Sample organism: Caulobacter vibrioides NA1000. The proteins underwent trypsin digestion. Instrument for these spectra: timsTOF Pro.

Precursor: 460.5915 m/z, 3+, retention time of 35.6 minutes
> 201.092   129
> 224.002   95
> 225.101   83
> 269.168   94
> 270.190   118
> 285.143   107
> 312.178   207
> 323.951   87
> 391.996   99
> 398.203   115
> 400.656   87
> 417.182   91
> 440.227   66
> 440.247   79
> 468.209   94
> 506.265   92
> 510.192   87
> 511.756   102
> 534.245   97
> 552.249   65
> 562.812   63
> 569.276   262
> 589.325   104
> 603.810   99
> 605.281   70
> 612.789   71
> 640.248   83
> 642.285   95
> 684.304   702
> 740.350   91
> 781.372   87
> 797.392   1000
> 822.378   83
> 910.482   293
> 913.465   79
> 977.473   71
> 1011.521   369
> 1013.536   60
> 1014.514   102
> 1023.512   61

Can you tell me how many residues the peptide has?
12 residues long.

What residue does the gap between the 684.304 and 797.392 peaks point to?
A residue mass of 113.084, that of leucine or isoleucine (L/I), matches the observed gap of 113.088.

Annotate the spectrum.
312.178 [y2 +HR] | 569.276 [y4 +EQ] | 285.143 [y4^2] | 684.304 [y5 +D] | 797.392 [y6 +I] | 910.482 [y7 +I] | 1011.521 [y8 +T] | 506.265 [y8^2] | 562.812 [y9^2 +L] | 552.249 [y4-NH3] | 589.325 [y10-H2O^2] | 510.192 [int(DEQH)]

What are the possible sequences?
ALALTIIDEQHR, secure, 99%